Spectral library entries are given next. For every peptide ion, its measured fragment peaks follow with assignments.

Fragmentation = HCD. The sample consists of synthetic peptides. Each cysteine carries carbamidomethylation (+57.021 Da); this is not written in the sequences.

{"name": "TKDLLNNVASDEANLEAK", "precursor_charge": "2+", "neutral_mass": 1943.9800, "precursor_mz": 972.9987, "peaks": [[129.102, 221, "y1-H2O"], [147.112, 97, "y1"], [218.150, 353, "y2"], [229.118, 54, "int. DL"], [230.149, 196, "b2"], [285.144, 137], [327.168, 63, "b3-H2O"], [329.182, 78, "y3-H2O"], [345.177, 208, "b3"], [347.192, 194, "y3"], [356.182, 132], [385.208, 106], [458.260, 198, "b4"], [460.275, 114, "y4"], [484.239, 105], [571.347, 229, "b5"], [574.322, 167, "y5"], [597.326, 100], [645.356, 146, "y6"], [668.363, 109, "b6-NH3"], [669.354, 76], [685.390, 86, "b6"], [688.355, 61], [708.845, 118], [774.398, 146, "y7"], [775.390, 57], [782.402, 78, "b7-NH3"], [799.429, 89, "b7"], [821.896, 91], [864.446, 80], [881.467, 110, "b8-NH3"], [889.432, 88, "y8"], [891.432, 66, "b17-NH3^2+"], [898.504, 338, "b8"], [900.457, 76], [922.479, 60, "y17^2+"], [928.466, 70], [950.989, 91], [951.481, 116], [955.494, 139], [955.974, 93], [963.996, 263, "prec-H2O^2+"], [964.489, 720, "prec-NH3^2+"], [969.544, 157, "b9"], [976.457, 422, "y9"], [1047.495, 999, "y10"], [1056.565, 57, "b10"], [1146.562, 291, "y11"], [1171.596, 78, "b11"], [1260.599, 282, "y12"], [1276.551, 60], [1277.560, 175], [1347.579, 76], [1348.586, 166], [1371.672, 76, "b13"], [1374.647, 490, "y13"], [1416.690, 81], [1461.677, 59], [1486.726, 61], [1487.743, 207, "y14"], [1600.817, 55, "y15"], [1715.834, 106, "y16"], [1716.855, 126], [1727.850, 92, "b16"]]}
Probability: 99%

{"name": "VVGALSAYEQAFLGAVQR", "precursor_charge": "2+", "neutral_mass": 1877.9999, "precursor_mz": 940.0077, "peaks": [[136.076, 36, "immonium Y"], [171.149, 223, "a2"], [175.119, 122, "y1"], [199.144, 165, "b2"], [225.160, 42], [228.134, 208, "int. VQ"], [242.150, 138, "int. GAL"], [256.166, 399, "b3"], [267.208, 30], [269.124, 58], [282.181, 53], [286.151, 37, "y2-NH3"], [297.157, 62], [299.208, 199, "a4"], [303.178, 151, "y2"], [311.171, 36], [313.223, 162], [325.186, 75], [327.203, 364, "b4"], [329.182, 40, "int. GALS"], [341.218, 310, "int. VGAL"], [353.219, 32], [368.190, 92], [382.203, 47], [386.198, 35], [395.265, 70], [396.224, 206], [400.216, 49], [402.245, 151, "y3"], [410.239, 56], [412.292, 108, "a5"], [428.251, 38], [440.288, 80, "b5"], [467.262, 142], [473.283, 114, "y4"], [481.276, 57], [482.297, 36], [485.272, 47], [499.284, 86], [509.311, 40, "b6-H2O"], [527.319, 31, "b6"], [530.305, 579, "y5"], [531.317, 68], [563.288, 34], [580.347, 47, "b7-H2O"], [598.356, 55, "b7"], [643.390, 338, "y6"], [662.354, 44], [790.457, 425, "y7"], [861.495, 411, "y8"], [972.528, 67, "y9-NH3"], [989.554, 497, "y9"], [1100.583, 45, "y10-H2O"], [1101.564, 43, "y10-NH3"], [1118.596, 665, "y10"], [1264.627, 42, "y11-NH3"], [1281.660, 954, "y11"], [1352.697, 541, "y12"], [1421.711, 44, "y13-H2O"], [1422.720, 48, "y13-H2O 13C"], [1439.728, 999, "y13"], [1552.812, 271, "y14"], [1623.841, 34, "y15"], [1680.872, 159, "y16"]]}
Probability: 99%

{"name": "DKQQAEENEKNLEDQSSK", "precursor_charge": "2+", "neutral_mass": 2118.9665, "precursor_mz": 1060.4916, "peaks": [[101.071, 127, "immonium Q"], [113.271, 137], [115.577, 108], [129.102, 863, "y1-H2O"], [132.230, 143], [138.784, 153], [147.431, 362], [148.622, 150], [222.122, 287], [226.118, 401, "b2-H2O"], [234.144, 515, "y2"], [244.130, 622, "b2"], [257.123, 385, "int. QQ"], [279.021, 251], [281.807, 144], [285.154, 274], [311.132, 287], [321.177, 474, "y3"], [350.260, 259], [354.176, 339, "b3-H2O"], [372.187, 999, "b3"], [431.224, 512, "y4-H2O"], [432.205, 425, "y4-NH3"], [449.238, 384, "y4"], [474.721, 280], [564.265, 786, "y5"], [583.362, 240], [641.987, 306], [665.438, 298], [806.387, 493, "y7"], [810.886, 290], [867.084, 288], [920.433, 641, "y8"], [1048.523, 278, "y9"], [1051.970, 395, "prec-NH3^2+"], [1102.060, 268], [1117.831, 269], [1159.264, 288], [1182.183, 311], [1318.856, 297], [1549.672, 319, "y13"], [1844.267, 263]]}
Probability: 99%